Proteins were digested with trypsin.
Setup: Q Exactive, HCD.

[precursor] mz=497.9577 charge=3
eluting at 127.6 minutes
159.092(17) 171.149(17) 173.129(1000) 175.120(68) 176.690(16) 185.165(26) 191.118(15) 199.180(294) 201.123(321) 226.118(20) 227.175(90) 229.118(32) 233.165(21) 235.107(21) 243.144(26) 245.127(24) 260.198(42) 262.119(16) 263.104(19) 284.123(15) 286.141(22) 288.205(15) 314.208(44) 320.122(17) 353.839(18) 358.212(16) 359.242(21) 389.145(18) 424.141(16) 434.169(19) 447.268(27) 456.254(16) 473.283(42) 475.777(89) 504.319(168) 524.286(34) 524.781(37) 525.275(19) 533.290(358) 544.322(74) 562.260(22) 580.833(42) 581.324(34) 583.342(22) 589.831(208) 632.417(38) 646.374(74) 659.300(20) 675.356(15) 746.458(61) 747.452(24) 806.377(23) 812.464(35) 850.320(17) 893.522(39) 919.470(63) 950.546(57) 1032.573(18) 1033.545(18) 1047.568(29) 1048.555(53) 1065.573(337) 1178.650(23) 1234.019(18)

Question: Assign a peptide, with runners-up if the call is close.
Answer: SLLLN[Deamidated]GFNKPFLK
Confidence: near certain

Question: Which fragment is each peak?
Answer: y2+ = 260.198, y4+ = 504.319, y5+ = 632.417, y6+ = 746.458, y7+ = 893.522, y7++ = 447.268, y8+ = 950.546, y8++ = 475.777, y9+ = 1065.573, y9++ = 533.290, y10+ = 1178.650, y10++ = 589.831, y11++ = 646.374, b2+ = 201.123, b3+ = 314.208, y9-NH3+ = 1048.555, y9-NH3++ = 524.781, b6-H2O+ = 581.324, a2+ = 173.129, LL-CO internal = 199.180, LL internal = 227.175, LN[Deamidated] internal = 229.118, NK internal = 243.144, PF internal = 245.127, FN internal = 262.119, LN[Deamidated]G internal = 286.141, N[Deamidated]GF internal = 320.122, PFL internal = 358.212, N[Deamidated]GFN internal = 434.169

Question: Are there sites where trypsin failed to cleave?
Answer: It has none.

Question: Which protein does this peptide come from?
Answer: SPOR domain-containing protein (aq_1896, O67735), residues 188 to 200.

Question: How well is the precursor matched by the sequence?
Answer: Expected m/z 497.9572; deviation +1.1 ppm.

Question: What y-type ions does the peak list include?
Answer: y2, y4, y5, y6, y7, y8, y9, y10 and y11.